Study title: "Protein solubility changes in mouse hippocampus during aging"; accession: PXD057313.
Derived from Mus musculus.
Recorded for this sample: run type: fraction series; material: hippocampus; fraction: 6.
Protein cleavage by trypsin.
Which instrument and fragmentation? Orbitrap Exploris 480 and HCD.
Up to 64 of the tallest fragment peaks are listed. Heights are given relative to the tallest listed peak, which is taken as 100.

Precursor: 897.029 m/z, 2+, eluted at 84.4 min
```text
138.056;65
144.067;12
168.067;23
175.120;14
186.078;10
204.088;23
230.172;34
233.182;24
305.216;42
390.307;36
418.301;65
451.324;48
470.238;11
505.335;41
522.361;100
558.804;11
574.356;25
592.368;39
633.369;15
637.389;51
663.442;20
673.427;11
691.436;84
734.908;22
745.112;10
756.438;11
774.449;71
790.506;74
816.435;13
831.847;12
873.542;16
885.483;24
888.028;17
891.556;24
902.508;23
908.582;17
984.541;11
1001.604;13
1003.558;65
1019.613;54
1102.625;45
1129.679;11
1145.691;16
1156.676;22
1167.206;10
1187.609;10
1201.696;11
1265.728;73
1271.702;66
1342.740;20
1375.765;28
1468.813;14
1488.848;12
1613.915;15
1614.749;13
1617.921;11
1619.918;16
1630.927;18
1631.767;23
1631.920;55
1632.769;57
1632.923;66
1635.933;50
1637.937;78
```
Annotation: [(451.32, "y_1"), (522.36, "y_2"), (637.39, "y_3"), (774.45, "y_4"), (902.51, "y_5"), (1003.56, "y_6"), (1102.63, "y_7"), (1201.70, "y_8"), (1375.77, "y_10"), (418.30, "b_1"), (505.34, "b_2"), (592.37, "b_3"), (691.44, "b_4"), (790.51, "b_5"), (891.56, "b_6"), (1019.61, "b_7"), (1156.68, "b_8"), (1271.70, "b_9"), (1342.74, "b_10"), (756.44, "y_4-H2O"), (885.48, "y_5-NH3"), (574.36, "b_3-H2O"), (673.43, "b_4-H2O"), (873.54, "b_6-H2O"), (1001.60, "b_7-H2O"), (390.31, "a_1"), (663.44, "a_4"), (888.03, "precursor-H2O^2+"), (305.22, "intact tag")]
Top candidate: [TMTpro]-LSSVVTQHDAK[TMTpro], 99%
Modified residues: a TMTpro tag on the N-terminus and a TMTpro tag on K11
Chemical formula: C66[13C]14H135N17[15N]4O24
Monoisotopic mass: 1792.0340 Da
Explained intensity: 57%
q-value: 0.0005
Protein: Tyrosine--tRNA ligase, cytoplasmic (Yars1, Q91WQ3)
Position in protein: 136-146
Taxon: Mus musculus
Measured neutral mass: 1792.043 Da